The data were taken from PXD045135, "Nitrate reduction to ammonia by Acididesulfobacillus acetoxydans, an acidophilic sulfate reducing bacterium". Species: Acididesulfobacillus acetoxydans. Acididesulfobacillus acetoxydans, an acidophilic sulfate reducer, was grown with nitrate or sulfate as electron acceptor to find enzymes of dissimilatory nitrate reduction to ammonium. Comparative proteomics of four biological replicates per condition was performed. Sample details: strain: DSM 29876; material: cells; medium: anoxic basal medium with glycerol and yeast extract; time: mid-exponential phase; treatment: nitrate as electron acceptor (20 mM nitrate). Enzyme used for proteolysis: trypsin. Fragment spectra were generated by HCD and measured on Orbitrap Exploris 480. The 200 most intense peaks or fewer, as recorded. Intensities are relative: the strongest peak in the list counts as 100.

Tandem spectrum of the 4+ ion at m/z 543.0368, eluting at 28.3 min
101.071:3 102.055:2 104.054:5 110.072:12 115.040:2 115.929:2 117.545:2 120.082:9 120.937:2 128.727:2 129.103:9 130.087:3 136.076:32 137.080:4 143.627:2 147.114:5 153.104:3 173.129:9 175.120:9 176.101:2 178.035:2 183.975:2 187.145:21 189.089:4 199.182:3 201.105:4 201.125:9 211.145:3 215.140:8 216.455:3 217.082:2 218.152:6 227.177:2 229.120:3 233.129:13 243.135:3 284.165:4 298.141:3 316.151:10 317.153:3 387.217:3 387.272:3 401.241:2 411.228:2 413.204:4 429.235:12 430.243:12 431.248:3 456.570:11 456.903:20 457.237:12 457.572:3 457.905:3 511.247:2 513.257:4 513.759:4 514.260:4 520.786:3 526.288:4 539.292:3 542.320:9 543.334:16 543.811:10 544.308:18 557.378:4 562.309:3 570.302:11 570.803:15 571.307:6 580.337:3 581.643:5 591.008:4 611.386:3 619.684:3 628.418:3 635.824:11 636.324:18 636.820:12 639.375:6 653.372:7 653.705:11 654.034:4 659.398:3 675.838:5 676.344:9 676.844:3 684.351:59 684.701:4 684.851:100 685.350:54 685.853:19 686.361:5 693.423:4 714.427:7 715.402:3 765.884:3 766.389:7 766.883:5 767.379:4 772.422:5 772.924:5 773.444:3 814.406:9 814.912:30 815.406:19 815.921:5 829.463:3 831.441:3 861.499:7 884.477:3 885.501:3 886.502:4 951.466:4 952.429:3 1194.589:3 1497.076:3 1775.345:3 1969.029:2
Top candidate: LSDLLPYPMIVREEGSGHR [confident]
Mods: none
Chemical formula: C95H153N27O29S
Mass error: +6.1 ppm
Intensity explained: 29%
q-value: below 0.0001
Protein: Transcription regulator HTH, LysR (DEACI_1906, A0A8S0WFQ0)
Neutral mass: 2168.118 Da
Fragment matches:
* 102.06 = E immonium
* 104.05 = M immonium
* 110.07 = H immonium
* 136.08 = Y immonium
* 137.08 = Y immonium iso1
* 173.13 = a2
* 175.12 = y1
* 201.13 = b2
* 298.14 = b3-H2O
* 316.15 = b3
* 317.15 = b3 iso1
* 401.24 = a4
* 411.23 = b4-H2O
* 429.24 = b4
* 456.57 = y12^3+
* 513.26 = y5
* 513.76 = y9^2+
* 514.26 = y9^2+ iso1
* 570.30 = y10^2+
* 570.80 = y10^2+ iso1
* 571.31 = y10^2+ iso2
* 635.82 = y11^2+
* 639.38 = b6
* 675.84 = y12-NH3^2+
* 684.35 = y12^2+
* 765.88 = y13^2+
* 814.41 = y14^2+
* 1969.03 = y17